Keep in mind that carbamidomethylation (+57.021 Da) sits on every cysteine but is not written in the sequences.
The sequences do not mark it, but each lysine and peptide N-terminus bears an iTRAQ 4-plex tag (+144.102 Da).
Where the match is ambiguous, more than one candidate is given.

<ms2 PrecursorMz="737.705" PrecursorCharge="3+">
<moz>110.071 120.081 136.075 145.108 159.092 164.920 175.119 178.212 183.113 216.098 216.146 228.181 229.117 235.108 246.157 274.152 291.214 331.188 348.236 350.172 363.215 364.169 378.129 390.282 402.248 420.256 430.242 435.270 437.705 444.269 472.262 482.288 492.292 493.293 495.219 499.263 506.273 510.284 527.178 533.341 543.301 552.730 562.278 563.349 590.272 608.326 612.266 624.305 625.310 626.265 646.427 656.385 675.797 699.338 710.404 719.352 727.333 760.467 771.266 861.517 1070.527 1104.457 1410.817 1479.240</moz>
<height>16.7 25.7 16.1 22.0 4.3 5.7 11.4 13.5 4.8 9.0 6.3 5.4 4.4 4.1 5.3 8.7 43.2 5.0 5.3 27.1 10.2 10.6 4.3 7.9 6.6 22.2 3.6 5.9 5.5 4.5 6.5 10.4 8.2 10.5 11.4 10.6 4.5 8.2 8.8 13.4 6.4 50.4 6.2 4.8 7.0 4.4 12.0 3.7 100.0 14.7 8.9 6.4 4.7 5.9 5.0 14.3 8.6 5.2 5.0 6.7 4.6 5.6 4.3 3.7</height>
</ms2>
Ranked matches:
1. EVGCHFDDFVTNLIEK [99%]
PTMs: only the fixed ones | Chemical formula: C93[13C]6H151N23[15N]2O30S | Calculated mass: 2210.0921 Da | Intensity explained: 45% | Bonds covered: 14 of 15 | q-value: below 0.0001 | Protein match: Sterol O-acyltransferase 1 (Soat1, Q61263) | Organism: Mus musculus | Order taken from the database: V2-G3
Matched peaks: 291.214 -> y1+ | 420.256 -> y2+ | 533.341 -> y3+ | 646.427 -> y4+ | 760.467 -> y5+ | 861.517 -> y6+ | 274.152 -> b1+ | 430.242 -> b3+ | 590.272 -> b4+ | 727.333 -> b5+ | 364.169 -> b5++ | 437.705 -> b6++ | 495.219 -> b7++ | 1104.457 -> b8+ | 552.730 -> b8++ | 626.265 -> b9++ | 675.797 -> b10++ | 246.157 -> a1+ | 402.248 -> a3+ | 562.278 -> a4+ | 699.338 -> a5+ | 378.129 -> int FDD | 110.071 -> imm. H | 120.081 -> imm. F | 145.108 -> whole tag

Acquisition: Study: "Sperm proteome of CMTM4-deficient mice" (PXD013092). The sample was prepared from Mus musculus. Sample details: material: sperm; itraq mix: Cmtm4 knockout and wild type. Digest: trypsin. The mass spectrometer used for acquisition was Q Exactive.